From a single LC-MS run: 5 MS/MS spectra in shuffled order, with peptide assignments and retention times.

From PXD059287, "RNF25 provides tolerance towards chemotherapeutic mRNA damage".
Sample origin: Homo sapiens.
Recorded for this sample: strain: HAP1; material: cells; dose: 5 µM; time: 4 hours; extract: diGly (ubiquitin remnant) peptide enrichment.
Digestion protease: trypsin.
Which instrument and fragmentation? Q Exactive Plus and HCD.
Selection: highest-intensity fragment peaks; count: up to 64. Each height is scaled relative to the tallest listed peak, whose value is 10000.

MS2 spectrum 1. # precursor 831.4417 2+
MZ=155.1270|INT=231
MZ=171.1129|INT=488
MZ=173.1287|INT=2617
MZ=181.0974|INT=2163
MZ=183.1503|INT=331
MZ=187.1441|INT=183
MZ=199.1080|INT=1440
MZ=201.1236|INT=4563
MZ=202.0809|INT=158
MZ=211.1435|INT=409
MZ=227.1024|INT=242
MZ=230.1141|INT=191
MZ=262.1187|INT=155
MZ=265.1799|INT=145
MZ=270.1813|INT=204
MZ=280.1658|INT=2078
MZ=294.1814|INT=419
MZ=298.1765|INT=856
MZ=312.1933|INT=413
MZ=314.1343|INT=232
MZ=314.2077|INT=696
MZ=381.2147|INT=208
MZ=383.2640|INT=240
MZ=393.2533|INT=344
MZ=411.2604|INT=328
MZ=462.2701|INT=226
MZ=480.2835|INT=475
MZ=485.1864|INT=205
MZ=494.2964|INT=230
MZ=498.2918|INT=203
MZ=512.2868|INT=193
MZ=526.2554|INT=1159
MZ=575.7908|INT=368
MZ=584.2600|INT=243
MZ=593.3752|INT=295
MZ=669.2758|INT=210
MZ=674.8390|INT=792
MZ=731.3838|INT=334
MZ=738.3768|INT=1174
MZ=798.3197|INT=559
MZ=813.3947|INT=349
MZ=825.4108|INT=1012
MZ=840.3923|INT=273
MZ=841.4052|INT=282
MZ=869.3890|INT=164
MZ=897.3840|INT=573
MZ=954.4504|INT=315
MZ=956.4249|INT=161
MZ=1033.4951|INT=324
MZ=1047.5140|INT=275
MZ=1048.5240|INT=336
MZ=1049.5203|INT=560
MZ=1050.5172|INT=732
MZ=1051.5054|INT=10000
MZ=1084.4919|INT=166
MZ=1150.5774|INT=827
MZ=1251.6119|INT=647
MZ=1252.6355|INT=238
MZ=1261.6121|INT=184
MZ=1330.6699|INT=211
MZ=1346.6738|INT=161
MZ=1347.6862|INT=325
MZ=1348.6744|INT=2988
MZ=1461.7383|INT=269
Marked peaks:
- y1+ +K(+8.01), 155.1270
- y6+, 738.3768
- y7+ +S, 825.4108
- y8+ +E, 954.4504
- y9+ +P, 1051.5054
- y9++, 526.2554
- y10++ +V, 575.7908
- y11+ +T, 1251.6119
- y12+ +P, 1348.6744
- y12++, 674.8390
- y13++ +L, 731.3838
- b2+ +TV, 201.1236
- b3+ +L, 314.2077
- b4+ +P, 411.2604
- y9-H2O+, 1033.4951
- y12-H2O+, 1330.6699
- b4-H2O+, 393.2533
- b5-H2O+, 494.2964
- a2+, 173.1287
- a4+, 383.2640
- internal PT-CO, 171.1129
- internal PT-H2O, 181.0974
- internal LP-CO, 183.1503
- internal PT, 199.1080
- internal LP, 211.1435
- internal PE, 227.1024
- internal PTV-H2O, 280.1658
- internal LPT-H2O, 294.1814
- internal PTV, 298.1765
- internal LPT, 312.1933
- internal PES, 314.1343
- internal PEEE, 485.1864
- internal PEEEV, 584.2600
- internal PESPEE, 669.2758
Leading candidate: TVLPTVPESPEEEVK(+8.01)
Confidence: 0.99
Recorded at 52.3 min

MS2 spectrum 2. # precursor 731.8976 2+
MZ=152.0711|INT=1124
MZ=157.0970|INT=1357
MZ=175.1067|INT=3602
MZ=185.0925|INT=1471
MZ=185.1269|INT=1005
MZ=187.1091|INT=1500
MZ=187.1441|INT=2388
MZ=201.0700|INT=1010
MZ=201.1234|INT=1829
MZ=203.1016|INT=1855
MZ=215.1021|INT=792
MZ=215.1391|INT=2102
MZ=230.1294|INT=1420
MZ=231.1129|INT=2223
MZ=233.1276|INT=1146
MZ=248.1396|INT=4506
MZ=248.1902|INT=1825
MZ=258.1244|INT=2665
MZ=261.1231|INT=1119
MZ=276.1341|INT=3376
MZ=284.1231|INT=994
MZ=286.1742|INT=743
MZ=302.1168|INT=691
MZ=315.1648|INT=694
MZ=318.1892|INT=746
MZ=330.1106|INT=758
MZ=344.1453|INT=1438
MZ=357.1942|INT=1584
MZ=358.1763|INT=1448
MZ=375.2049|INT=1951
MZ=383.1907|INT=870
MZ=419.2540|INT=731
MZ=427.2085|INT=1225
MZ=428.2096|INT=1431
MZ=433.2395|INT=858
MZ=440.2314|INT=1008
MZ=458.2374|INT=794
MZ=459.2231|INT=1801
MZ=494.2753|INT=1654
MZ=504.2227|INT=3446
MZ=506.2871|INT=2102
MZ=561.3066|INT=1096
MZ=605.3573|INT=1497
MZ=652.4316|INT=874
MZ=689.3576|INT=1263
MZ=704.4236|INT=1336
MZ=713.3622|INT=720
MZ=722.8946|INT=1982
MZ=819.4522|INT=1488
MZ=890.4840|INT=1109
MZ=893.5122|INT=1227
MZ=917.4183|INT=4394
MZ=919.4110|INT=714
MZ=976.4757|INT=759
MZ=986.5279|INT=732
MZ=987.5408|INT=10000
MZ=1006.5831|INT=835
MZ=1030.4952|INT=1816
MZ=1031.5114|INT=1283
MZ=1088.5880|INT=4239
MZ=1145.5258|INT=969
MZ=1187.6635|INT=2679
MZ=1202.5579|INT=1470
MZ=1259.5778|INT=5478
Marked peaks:
- y2+ +PK(+4.03), 248.1902
- y4+ +GN, 419.2540
- y5+ +S, 506.2871
- y6+ +V, 605.3573
- y7+ +V, 704.4236
- y8+ +D, 819.4522
- y9+ +A, 890.4840
- y10+ +P, 987.5408
- y10++, 494.2753
- y11+ +T, 1088.5880
- y12+ +V, 1187.6635
- b2+ +QF, 276.1341
- b3+ +V, 375.2049
- b2-H2O+, 258.1244
- b3-H2O+, 357.1942
- b3-NH3+, 358.1763
- b4-H2O+, 458.2374
- b4-NH3+, 459.2231
- a2+, 248.1396
- parent-H2O++, 722.8946
- internal VS, 187.1091
- internal VT, 201.1234
- internal DV, 215.1021
- internal PAD, 284.1231
- internal VVS, 286.1742
- internal PADV, 383.1907
Leading candidate: QFVTPADVVSGNPK(+4.03)
Confidence: 0.99
Recorded at 50.4 min

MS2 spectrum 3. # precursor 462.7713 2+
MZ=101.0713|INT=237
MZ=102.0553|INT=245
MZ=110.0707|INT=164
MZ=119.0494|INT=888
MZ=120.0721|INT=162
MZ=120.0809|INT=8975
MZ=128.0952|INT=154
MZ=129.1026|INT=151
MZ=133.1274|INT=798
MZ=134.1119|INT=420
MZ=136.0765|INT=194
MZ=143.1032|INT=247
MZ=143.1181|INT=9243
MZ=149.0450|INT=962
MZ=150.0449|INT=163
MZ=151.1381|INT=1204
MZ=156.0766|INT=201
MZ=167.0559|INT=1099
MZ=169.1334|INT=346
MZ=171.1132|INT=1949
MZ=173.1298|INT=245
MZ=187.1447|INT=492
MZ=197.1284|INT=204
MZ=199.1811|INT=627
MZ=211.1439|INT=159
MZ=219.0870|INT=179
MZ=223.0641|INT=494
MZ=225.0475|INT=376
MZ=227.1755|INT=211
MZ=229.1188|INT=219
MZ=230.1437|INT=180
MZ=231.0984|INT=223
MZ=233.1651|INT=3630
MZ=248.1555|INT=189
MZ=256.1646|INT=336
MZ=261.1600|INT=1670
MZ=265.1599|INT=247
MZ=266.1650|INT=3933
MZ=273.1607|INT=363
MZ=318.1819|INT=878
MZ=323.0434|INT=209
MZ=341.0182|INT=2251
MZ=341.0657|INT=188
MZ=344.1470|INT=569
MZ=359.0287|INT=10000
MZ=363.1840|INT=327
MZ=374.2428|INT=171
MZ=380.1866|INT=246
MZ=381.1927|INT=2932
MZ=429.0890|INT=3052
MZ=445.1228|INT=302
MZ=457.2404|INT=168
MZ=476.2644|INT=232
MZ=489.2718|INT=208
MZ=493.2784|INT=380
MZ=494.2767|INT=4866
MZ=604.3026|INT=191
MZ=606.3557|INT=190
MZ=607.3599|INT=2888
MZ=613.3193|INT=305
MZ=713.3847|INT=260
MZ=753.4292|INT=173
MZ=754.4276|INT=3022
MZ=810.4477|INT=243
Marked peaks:
- y1+ +K(+4.03), 151.1381
- y2+ +D, 266.1650
- y3+ +D, 381.1927
- y4+ +I, 494.2767
- y5+ +I, 607.3599
- y6+ +F, 754.4276
- b2+ +GL, 171.1132
- b3+ +F, 318.1819
- y1-H2O+, 133.1274
- y1-NH3+, 134.1119
- y2-H2O+, 248.1555
- y3-H2O+, 363.1840
- y4-H2O+, 476.2644
- a2+, 143.1181
- internal II-CO, 199.1811
- internal II, 227.1755
- internal ID, 229.1188
- internal LF-CO, 233.1651
- internal LF, 261.1600
- internal IDD, 344.1470
- internal LFI, 374.2428
- internal FIID, 489.2718
- F immonium, 120.0809
Leading candidate: GLFIIDDK(+4.03)
Confidence: 0.99
Recorded at 58.4 min

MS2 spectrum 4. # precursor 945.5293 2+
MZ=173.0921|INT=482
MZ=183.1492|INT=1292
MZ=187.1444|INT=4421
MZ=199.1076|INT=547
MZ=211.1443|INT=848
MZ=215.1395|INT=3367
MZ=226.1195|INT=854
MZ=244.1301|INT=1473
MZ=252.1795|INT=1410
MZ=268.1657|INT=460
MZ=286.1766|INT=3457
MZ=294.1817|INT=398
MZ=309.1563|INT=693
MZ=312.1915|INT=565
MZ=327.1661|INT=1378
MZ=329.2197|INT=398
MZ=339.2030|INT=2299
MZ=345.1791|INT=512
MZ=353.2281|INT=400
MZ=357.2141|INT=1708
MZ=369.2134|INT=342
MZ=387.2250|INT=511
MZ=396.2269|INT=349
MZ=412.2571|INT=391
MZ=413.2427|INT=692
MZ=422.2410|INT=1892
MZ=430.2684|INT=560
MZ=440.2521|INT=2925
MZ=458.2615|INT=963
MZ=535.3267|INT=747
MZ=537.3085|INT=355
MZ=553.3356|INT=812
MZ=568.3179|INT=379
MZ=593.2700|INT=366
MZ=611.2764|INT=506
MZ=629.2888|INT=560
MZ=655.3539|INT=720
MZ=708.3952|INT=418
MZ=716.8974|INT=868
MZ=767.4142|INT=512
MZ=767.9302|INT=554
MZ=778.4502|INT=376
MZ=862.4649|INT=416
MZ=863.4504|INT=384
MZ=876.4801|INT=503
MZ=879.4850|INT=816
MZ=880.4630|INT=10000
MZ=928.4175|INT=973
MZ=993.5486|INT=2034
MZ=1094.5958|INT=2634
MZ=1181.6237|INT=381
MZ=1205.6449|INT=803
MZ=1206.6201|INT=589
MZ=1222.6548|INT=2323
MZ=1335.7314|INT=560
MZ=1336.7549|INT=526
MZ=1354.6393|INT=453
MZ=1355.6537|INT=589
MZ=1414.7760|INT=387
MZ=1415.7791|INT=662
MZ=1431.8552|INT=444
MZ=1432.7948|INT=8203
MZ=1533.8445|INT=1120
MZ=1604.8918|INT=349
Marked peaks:
- y2+ +PK(+8.01), 252.1795
- y3+ +T, 353.2281
- y5+ +QS, 568.3179
- y6+ +S, 655.3539
- y8+ +PQ, 880.4630
- y9+ +L, 993.5486
- y10+ +T, 1094.5958
- y11+ +Q, 1222.6548
- y12+ +I, 1335.7314
- y13+ +P, 1432.7948
- y13++, 716.8974
- y14+ +T, 1533.8445
- y14++, 767.4142
- y15+ +A, 1604.8918
- b2+ +TI, 215.1395
- b3+ +A, 286.1766
- b4+ +A, 357.2141
- b5+ +T, 458.2615
- y8-H2O+, 862.4649
- y11-NH3+, 1205.6449
- y13-H2O+, 1414.7760
- y13-NH3+, 1415.7791
- y13-NH3++, 708.3952
- b3-H2O+, 268.1657
- b4-H2O+, 339.2030
- b6-H2O+, 537.3085
- b8-H2O+, 778.4502
- b9-H2O+, 879.4850
- a2+, 187.1444
- a4+, 329.2197
- a5+, 430.2684
- internal AT, 173.0921
- internal PI-CO, 183.1492
- internal TP, 199.1076
- internal PI, 211.1443
- internal PQ, 226.1195
- internal AAT, 244.1301
- internal TPI-H2O, 294.1817
- internal TPI, 312.1915
- internal TPIQ, 440.2521
- internal PIQTL, 553.3356
- internal PQSQST, 629.2888
Leading candidate: TIAATPIQTLPQSQSTPK(+8.01)
Confidence: 0.99
Recorded at 48.4 min

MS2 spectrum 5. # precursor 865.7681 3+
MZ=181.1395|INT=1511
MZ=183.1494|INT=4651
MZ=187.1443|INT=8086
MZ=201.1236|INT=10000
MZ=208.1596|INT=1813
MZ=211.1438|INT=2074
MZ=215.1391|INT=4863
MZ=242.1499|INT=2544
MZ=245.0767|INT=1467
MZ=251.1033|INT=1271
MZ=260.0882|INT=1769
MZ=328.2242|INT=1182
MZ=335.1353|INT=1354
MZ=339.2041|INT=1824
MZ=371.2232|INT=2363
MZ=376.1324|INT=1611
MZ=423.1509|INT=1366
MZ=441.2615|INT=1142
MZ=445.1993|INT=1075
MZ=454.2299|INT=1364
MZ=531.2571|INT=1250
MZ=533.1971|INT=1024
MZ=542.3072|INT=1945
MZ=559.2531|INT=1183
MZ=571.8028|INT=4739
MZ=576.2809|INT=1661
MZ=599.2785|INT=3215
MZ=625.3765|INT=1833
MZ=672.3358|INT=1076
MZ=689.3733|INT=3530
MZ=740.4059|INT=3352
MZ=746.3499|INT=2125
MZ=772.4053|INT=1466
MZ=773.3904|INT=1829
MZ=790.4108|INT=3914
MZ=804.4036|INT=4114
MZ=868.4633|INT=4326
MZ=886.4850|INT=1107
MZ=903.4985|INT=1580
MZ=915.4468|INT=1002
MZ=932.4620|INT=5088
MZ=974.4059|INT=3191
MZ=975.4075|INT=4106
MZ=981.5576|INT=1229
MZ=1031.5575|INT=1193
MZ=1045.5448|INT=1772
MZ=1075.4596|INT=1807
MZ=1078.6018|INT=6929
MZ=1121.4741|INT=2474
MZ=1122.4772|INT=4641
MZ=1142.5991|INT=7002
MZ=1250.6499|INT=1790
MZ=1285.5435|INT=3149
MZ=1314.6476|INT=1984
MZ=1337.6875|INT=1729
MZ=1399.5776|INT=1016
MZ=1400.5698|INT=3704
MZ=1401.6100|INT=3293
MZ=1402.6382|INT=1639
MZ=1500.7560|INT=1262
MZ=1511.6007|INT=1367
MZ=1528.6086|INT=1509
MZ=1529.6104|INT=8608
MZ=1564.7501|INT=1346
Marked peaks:
- y1+ +R(+6.02), 181.1395
- y3+ +LM(+15.99), 441.2615
- y4+ +T, 542.3072
- y5+ +F, 689.3733
- y6+ +D, 804.4036
- y7+ +Q, 932.4620
- y8+ +L, 1045.5448
- y9+ +P, 1142.5991
- y9++, 571.8028
- y11+ +GD, 1314.6476
- y13+ +YS, 1564.7501
- b2+ +TI, 215.1391
- b3+ +L, 328.2242
- b7+, 790.4108
- b8+ +I, 903.4985
- b9+ +Q, 1031.5575
- y5-CH4SO+, 625.3765
- y6-CH4SO+, 740.4059
- y7-CH4SO+, 868.4633
- y9-CH4SO+, 1078.6018
- y11-CH4SO+, 1250.6499
- y12-CH4SO+, 1337.6875
- b7-H2O+, 772.4053
- b7-NH3+, 773.3904
- a2+, 187.1443
- internal SGD, 260.0882
- internal GNY, 335.1353
- internal PLQ, 339.2041
- internal YSGD, 423.1509
- internal DPLQ, 454.2299
Leading candidate: TILQGNYIQYSGDPLQDFTLM(+15.99)R(+6.02)
Confidence: 0.99
Recorded at 77.5 min